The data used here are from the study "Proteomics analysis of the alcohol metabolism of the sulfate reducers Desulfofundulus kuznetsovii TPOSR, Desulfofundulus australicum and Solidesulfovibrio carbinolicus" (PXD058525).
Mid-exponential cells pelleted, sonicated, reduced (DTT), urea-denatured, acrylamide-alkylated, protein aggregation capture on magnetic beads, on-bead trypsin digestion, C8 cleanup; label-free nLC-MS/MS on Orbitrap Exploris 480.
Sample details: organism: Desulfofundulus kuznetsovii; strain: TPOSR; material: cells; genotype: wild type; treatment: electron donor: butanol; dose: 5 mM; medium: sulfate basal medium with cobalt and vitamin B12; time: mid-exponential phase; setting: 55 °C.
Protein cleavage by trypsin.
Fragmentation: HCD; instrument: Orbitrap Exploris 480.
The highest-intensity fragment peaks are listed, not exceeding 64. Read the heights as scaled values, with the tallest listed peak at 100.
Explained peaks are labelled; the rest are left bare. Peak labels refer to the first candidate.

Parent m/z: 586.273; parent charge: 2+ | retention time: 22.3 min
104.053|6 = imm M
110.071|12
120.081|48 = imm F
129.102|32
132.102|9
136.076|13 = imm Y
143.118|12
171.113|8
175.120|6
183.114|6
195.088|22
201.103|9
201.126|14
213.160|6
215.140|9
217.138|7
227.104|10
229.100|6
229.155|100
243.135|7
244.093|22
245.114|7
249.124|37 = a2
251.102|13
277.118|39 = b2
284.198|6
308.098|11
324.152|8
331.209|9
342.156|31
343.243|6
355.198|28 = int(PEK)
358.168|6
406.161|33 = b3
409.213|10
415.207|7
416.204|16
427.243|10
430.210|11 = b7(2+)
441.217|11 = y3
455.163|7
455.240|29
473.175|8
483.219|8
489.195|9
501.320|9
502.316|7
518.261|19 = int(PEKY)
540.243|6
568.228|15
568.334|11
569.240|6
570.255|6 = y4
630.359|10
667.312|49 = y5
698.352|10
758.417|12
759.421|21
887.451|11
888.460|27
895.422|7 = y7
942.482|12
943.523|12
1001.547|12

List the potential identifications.
  FEEVPEKYM [near certain, 99%]

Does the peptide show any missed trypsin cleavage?
1, on the C-terminal side of K7.